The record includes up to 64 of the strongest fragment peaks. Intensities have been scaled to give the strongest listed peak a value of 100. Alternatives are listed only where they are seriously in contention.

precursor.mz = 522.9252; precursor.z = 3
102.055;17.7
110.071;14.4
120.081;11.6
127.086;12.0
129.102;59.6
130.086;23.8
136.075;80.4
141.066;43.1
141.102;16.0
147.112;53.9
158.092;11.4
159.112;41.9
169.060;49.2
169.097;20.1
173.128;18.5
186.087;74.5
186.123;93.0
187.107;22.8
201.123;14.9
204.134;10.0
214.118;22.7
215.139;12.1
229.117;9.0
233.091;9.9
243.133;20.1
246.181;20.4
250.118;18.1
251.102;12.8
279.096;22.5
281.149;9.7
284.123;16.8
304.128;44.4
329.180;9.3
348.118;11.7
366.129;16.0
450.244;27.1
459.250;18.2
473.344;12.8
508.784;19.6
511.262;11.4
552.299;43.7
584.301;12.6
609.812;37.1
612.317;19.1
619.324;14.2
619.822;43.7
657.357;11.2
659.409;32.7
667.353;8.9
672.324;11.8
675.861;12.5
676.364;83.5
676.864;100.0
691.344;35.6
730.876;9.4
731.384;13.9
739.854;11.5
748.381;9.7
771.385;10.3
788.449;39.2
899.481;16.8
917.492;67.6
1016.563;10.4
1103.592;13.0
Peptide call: ANYDSVEEGEKVVK
Confidence in the match: confident, 99%
PTMs: none; Theoretical neutral mass: 1565.7573 Da; Precursor mass error: -2.3 ppm; Matched intensity: 57%; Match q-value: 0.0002; Source protein: Peroxisomal multifunctional enzyme type 2 (HSD17B4, P51659); Position in protein: 71-84; Organism: Homo sapiens
Annotated peaks: 102.055: immonium E | 129.102: y1-H2O | 130.086: y1-NH3 | 136.075: immonium Y | 147.112: y1 | 158.092: a2 | 159.112: internal-SV-CO | 169.060: b2-NH3 | 169.097: internal-SV-H2O | 173.128: y3(2+) | 186.087: b2 | 187.107: internal-SV | 201.123: internal-VE-CO | 229.117: internal-VE | 246.181: y2 | 251.102: internal-YD-CO | 279.096: internal-YD | 348.118: internal-YDS-H2O | 366.129: internal-YDS | 450.244: y8-H2O(2+) | 459.250: y8(2+) | 473.344: y4 | 508.784: y9(2+) | 552.299: y10(2+) | 609.812: y11(2+) | 659.409: y6 | 691.344: y12(2+) | 739.854: y13-NH3(2+) | 788.449: y7 | 899.481: y8-H2O | 917.492: y8 | 1016.563: y9 | 1103.592: y10

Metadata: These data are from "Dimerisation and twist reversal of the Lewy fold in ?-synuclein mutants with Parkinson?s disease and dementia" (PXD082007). The specimen is from Homo sapiens. The peptides result from digestion with trypsin. Precursors were fragmented using HCD.